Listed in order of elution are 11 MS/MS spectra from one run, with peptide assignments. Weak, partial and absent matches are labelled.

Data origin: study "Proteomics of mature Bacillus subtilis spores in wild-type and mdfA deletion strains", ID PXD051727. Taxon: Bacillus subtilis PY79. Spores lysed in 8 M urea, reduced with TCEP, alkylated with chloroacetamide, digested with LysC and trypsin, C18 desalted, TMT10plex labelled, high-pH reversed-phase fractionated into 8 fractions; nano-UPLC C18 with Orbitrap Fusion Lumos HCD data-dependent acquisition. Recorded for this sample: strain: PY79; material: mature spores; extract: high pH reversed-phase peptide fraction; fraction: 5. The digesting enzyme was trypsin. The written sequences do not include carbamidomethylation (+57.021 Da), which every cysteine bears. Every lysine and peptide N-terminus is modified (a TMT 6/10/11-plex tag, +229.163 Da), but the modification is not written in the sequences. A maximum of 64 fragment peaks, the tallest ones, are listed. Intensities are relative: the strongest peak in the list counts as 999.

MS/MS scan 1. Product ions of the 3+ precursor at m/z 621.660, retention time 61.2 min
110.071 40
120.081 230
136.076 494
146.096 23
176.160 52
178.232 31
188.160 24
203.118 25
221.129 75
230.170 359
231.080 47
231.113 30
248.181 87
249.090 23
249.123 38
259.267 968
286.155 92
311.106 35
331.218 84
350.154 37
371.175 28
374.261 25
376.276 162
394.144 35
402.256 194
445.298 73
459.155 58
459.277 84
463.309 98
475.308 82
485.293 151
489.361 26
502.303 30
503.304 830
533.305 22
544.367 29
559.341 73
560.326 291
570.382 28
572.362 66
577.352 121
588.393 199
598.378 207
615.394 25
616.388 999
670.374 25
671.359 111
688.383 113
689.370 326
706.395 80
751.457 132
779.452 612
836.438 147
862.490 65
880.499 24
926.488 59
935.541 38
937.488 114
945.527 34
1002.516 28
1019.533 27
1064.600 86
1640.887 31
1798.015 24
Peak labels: -
Leading candidate: unassigned

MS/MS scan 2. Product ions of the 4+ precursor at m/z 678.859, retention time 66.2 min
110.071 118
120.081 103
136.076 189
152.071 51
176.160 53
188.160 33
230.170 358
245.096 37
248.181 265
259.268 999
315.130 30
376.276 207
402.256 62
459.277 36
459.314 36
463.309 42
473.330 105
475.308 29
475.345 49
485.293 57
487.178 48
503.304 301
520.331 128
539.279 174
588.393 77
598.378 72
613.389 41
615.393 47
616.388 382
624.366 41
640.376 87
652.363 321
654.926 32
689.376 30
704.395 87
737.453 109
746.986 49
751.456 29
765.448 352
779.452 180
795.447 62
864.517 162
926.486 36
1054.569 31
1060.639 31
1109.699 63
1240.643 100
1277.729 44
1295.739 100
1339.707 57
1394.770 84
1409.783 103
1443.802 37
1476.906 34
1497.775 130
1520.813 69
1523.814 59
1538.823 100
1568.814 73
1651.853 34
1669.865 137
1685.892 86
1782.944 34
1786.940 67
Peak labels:
imm. F 120.081
imm. Y 136.076
tag ion 230.170
y1 376.276
b2 402.256
y2 463.309
a3 475.308
b3-H2O 485.293
b3 503.304
y3 520.331
a4 588.393
b4-H2O 598.378
b4 616.388
y4-H2O 704.395
a5 751.456
b5 779.452
b6 926.486
y7-H2O 1277.729
y7 1295.739
y8 1409.783
y9-H2O 1520.813
y9 1538.823
y10 1685.892
y11 1786.940
Leading candidate: TATIYM[Oxidation]TFENSKEW[Oxidation]GSK
Reliability: 70%

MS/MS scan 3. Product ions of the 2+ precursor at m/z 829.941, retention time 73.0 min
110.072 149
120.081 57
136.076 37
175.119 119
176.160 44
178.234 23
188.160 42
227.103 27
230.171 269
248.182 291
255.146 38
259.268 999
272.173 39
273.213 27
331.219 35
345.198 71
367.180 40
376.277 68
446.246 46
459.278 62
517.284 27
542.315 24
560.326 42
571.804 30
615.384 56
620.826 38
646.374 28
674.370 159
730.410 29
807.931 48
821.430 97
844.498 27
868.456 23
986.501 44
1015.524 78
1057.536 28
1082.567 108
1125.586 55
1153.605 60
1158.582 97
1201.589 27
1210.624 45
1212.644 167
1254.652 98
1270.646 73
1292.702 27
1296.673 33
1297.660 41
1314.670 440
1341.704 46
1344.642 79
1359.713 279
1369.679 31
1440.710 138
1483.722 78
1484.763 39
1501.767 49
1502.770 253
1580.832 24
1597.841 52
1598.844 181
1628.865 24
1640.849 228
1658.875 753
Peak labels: -
Leading candidate: none found

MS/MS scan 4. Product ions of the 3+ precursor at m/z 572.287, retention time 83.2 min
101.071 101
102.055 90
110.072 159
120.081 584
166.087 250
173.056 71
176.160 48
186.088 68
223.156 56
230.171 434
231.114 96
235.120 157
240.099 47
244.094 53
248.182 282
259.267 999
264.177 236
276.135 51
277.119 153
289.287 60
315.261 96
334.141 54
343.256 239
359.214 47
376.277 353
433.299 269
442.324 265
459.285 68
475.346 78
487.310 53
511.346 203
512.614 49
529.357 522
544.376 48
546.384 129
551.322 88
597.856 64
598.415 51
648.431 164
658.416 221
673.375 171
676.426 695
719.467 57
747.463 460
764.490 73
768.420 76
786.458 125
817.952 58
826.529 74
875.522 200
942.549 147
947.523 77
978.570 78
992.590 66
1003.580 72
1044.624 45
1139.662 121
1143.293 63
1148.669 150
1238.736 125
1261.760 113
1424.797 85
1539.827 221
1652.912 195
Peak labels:
imm. Q 101.071
imm. E 102.055
imm. F 120.081
y1 166.087
tag ion 230.171
y2-H2O 276.135
y2-NH3 277.119
a1 315.261
y3-NH3 334.141
b1 343.256
b2 442.324
b3-H2O 511.346
b3 529.357
a4 648.431
b4-H2O 658.416
b4 676.426
a5 719.467
b5 747.463
Leading candidate: LVSFAEQNMGGGQF via the M+1 peak
Reliability: 85%
Explained intensity: 44%
Protein match: Alpha type acid-soluble spore protein SspA (sspA, A0A0D1LBP7)

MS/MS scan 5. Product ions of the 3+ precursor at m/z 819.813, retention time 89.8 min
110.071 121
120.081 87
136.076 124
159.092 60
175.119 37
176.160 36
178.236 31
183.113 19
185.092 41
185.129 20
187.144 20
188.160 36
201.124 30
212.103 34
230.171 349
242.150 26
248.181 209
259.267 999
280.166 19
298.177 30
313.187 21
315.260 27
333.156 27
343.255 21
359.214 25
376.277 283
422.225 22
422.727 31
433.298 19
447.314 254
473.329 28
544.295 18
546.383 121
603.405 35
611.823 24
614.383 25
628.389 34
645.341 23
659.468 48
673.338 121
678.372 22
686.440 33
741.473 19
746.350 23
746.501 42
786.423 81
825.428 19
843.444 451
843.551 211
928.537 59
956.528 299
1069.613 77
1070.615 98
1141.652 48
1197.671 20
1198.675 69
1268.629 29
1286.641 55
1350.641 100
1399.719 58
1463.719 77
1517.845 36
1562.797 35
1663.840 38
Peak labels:
tag ion 230.171
int LAG 242.150
int PSL-H2O 280.166
int PSL 298.177
b1 359.214
y1 376.277
y2 447.314
b3 544.295
y3 546.383
a4 645.341
y4 659.468
b4 673.338
y5 746.501
b5 786.423
b6-H2O 825.428
b6 843.444
y6 843.551
a7 928.537
b7 956.528
b8 1069.613
b8 13C 1070.615
b10 1197.671
b10 13C 1198.675
Leading candidate: EANELGILAGVTTNPSLVAK via the M+2 peak
Reliability: 98%
Explained intensity: 50%
Protein match: Transaldolase (tal, P19669)

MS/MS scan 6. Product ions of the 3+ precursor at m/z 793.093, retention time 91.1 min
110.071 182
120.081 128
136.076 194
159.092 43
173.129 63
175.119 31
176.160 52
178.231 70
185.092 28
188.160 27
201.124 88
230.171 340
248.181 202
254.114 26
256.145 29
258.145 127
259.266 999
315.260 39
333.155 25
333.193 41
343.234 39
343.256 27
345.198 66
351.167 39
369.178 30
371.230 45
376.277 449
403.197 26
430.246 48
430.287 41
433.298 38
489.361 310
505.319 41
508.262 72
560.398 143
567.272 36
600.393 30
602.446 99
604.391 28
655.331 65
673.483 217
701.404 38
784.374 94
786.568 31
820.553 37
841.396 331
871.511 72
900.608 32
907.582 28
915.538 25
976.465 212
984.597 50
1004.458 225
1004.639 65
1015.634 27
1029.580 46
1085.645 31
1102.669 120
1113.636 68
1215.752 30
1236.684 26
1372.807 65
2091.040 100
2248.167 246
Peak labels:
imm. F 120.081
imm. Y 136.076
tag ion 230.171
b1 345.198
int PPSS 369.178
y1 376.277
int PSFA 403.197
y2 489.361
b2 508.262
y3 602.446
b3 655.331
y4 673.483
b4 784.374
y5 820.553
b5 841.396
y6 907.582
a6 976.465
b6 1004.458
y7 1004.639
y11 1372.807
Leading candidate: DYFEGYPPSSPSFAILK via the M+1 peak
Reliability: 99%
Explained intensity: 46%
Protein match: Bacilliredoxin BrxB (brxB, P54534)

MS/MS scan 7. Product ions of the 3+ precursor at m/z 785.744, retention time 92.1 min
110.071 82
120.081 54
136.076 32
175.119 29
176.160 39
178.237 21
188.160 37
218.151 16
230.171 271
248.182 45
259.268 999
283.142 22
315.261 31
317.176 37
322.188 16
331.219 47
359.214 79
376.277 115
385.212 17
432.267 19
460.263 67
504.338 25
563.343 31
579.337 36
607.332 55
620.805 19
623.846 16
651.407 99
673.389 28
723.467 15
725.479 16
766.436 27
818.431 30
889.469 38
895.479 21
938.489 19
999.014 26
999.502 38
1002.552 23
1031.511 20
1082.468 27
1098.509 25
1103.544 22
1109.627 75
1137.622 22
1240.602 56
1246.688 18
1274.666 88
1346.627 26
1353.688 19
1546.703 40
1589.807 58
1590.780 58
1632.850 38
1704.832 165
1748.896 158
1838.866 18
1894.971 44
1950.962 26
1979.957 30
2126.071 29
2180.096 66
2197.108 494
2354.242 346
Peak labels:
imm. H 110.071
imm. F 120.081
tag ion 230.171
int PNA 283.142
a1 331.219
b1 359.214
y1 376.277
a2 432.267
b2 460.263
y3 504.338
a3 579.337
b3 607.332
y8++ 620.805
y4 651.407
y5 766.436
b5 818.431
b6 889.469
y15++ 999.014
b7 1002.552
y7 1103.544
y8 1240.602
y9 1353.688
b11 1589.807
b12 1704.832
y13 1748.896
b15 1979.957
Leading candidate: ETFPNALLHWEDFGAK plus a sodium ion in place of a proton (+21.982 Da), site not determined
Reliability: 90%
Protein match: NAD-dependent malic enzyme 3 (malS, O34389)

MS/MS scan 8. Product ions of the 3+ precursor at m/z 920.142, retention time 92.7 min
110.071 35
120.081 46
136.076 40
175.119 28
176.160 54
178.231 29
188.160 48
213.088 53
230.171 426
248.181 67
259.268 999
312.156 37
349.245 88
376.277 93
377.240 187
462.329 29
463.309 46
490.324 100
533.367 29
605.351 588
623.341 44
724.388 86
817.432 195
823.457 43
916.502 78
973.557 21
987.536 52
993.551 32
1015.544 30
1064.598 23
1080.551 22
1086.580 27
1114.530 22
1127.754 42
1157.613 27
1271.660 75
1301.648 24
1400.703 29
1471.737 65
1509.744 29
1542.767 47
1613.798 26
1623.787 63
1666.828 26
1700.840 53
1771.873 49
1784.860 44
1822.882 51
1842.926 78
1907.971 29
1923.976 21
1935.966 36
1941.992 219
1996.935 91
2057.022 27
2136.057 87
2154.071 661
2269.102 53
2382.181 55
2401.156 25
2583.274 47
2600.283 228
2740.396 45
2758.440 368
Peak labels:
imm. F 120.081
int DP 213.088
tag ion 230.171
int PDV 312.156
a1 349.245
y1 376.277
b1 377.240
a2 462.329
y2 463.309
b2 490.324
b3 605.351
y3 623.341
y4 724.388
b5 817.432
y5 823.457
b6 916.502
b7 987.536
y8 1064.598
y11 1400.703
y12 1471.737
b13 1509.744
y13 1542.767
b14 1623.787
y15 1700.840
y16 1771.873
b17 1822.882
y17 1842.926
a18 1907.971
y18-H2O 1923.976
b18 1935.966
y18 1941.992
y19 2057.022
y20 2154.071
y21 2269.102
y22 2382.181
Leading candidate: FLDPDVAASAAAENAAGLVTCSK plus a sodium ion in place of a proton (+21.982 Da), site not determined
Reliability: 90%
Protein match: Uncharacterized protein YvdQ (yvdQ, O06998)

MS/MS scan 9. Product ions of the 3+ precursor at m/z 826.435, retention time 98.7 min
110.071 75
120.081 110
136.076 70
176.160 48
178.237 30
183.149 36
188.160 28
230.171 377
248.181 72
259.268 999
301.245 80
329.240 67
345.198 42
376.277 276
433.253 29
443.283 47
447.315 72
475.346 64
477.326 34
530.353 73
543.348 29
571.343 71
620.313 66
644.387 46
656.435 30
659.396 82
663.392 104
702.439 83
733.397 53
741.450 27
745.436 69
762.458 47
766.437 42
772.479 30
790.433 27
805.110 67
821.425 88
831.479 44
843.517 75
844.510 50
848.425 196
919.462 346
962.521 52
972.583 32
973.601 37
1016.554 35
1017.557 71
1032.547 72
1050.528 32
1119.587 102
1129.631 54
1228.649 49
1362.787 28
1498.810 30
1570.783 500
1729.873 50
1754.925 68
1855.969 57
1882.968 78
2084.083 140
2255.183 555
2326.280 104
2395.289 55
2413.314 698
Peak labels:
imm. F 120.081
tag ion 230.171
a1 301.245
b1 329.240
y1 376.277
b2 443.283
y2 447.315
y3-CH4SO 530.353
a3 543.348
b3 571.343
y4-CH4SO 659.396
b5 741.450
y5-CH4SO 772.479
prec-CH4SO+++ 805.110
y6-CH4SO 843.517
b14 1754.925
Leading candidate: VNQIGTLTETFDAIEM[Oxidation]AK with a sodium ion in place of a proton (+21.982 Da) (unlocalised)
Reliability: 40%

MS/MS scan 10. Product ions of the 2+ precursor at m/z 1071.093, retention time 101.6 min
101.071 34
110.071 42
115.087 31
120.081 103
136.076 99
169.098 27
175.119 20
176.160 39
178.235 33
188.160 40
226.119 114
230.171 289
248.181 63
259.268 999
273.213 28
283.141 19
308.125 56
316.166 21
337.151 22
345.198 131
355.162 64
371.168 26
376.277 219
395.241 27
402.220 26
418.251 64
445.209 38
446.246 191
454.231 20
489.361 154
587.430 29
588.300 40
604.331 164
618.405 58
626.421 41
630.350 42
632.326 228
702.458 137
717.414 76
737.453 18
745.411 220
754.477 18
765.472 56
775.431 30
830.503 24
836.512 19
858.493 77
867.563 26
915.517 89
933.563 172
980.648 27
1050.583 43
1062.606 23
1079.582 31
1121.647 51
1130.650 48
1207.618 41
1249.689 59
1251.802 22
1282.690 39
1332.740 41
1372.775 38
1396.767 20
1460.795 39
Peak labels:
imm. F 120.081
imm. Y 136.076
int PA 169.098
tag ion 230.171
int PAF 316.166
b1 345.198
y1 376.277
a2 418.251
int EPAF 445.209
b2 446.246
y2 489.361
a3 604.331
y3 618.405
b3 632.326
a4 717.414
b4 745.411
y4 765.472
a5 830.503
y5 836.512
b5 858.493
b6 915.517
y6 933.563
y7 1062.606
b8 1207.618
y9 1282.690
Leading candidate: DTWLLGYEPAFELK via the M+1 peak
Reliability: 99%
Explained intensity: 51%
Protein match: Uncharacterized HTH-type transcriptional regulator YkuM (ykuM, O34827)

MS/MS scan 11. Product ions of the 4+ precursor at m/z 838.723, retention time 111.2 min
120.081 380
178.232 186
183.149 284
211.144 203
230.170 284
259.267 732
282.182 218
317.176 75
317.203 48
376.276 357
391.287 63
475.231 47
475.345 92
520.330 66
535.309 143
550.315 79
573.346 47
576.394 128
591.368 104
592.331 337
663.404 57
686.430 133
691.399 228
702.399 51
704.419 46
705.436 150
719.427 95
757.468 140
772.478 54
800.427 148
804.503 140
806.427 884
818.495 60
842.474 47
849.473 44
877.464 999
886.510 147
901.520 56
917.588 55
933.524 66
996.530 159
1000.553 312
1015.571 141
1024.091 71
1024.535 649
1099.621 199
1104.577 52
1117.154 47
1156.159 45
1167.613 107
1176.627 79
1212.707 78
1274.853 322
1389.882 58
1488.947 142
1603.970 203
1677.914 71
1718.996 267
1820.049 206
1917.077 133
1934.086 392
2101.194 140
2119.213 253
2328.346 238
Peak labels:
imm. F 120.081
int PI-CO 183.149
int PI 211.144
tag ion 230.170
int PIA 282.182
b1 317.203
y1 376.276
y2 475.345
b3 535.309
y3 576.394
b4 592.331
a5 663.404
y8-H2O++ 686.430
b5 691.399
y4 705.436
y5 804.503
b6 806.427
a7 849.473
b7 877.464
y12-H2O++ 901.520
y6 917.588
y14-NH3++ 1015.571
y14++ 1024.091
b8 1024.535
y17-NH3++ 1156.159
y7 1274.853
y8 1389.882
y9 1488.947
y10 1603.970
y11 1718.996
y12 1820.049
y13-NH3 1917.077
y13 1934.086
y15-NH3 2101.194
y17 2328.346
Leading candidate: SFAGVDAFPIALNTN[Deamidated]DVDKIVETVK
Reliability: 75%
Other contenders: SFAGVDAFPIALN[Deamidated]TNDVDKIVETVK - 20%
Protein match: Bifunctional malic/malolactic enzyme (ytsJ, O34962)